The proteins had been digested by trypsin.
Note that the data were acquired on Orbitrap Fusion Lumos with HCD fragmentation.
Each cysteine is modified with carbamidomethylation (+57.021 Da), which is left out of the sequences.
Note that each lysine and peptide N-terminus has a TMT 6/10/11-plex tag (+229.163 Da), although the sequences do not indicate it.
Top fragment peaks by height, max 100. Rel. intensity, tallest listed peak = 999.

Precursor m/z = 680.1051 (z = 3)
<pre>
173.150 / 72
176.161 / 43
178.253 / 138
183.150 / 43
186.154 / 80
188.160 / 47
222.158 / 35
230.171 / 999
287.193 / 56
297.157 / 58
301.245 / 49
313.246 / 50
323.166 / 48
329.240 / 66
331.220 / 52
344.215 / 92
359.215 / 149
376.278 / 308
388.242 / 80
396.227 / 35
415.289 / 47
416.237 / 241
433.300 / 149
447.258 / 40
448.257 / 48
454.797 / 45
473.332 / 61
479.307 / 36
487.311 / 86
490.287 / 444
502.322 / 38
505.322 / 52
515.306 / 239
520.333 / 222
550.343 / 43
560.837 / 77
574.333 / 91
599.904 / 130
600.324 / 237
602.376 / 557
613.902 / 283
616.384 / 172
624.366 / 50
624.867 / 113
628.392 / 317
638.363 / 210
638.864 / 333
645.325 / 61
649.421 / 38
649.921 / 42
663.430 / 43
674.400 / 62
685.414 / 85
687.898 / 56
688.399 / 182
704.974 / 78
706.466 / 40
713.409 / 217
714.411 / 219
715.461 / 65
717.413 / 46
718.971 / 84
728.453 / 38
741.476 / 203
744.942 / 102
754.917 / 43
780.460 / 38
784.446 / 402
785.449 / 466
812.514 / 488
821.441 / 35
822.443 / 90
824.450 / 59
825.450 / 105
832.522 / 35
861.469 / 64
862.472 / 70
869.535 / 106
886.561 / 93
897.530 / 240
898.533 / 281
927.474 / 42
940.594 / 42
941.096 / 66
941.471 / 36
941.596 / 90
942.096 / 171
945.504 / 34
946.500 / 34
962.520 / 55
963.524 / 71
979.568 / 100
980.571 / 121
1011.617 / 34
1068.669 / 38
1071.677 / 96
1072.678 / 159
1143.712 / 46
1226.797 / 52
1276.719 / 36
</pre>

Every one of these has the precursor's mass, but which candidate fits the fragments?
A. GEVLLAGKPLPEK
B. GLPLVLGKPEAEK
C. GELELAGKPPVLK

(A)

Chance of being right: 99%
Annotated peaks: 230.171 whole tag; 287.193 b1+; 376.278 y1+; 388.242 a2+; 416.237 b2+; 487.311 a3+; 505.322 y2+; 515.306 b3+; 602.376 y3+; 613.902 b8++; 628.392 b4+; 649.421 y8++; 649.921 y8++ isotope; 715.461 y4+; 718.971 b10++; 741.476 b5+; 812.514 b6+; 869.535 b7+; 1226.797 b8+
Likely co-fragmented peptide: EPSGIALITGSNM[Oxidation]SGK (3+), giving 433.300 y2+; 520.333 y3+; 600.324 b4+; 713.409 b5+; 784.446 b6+; 897.530 b7+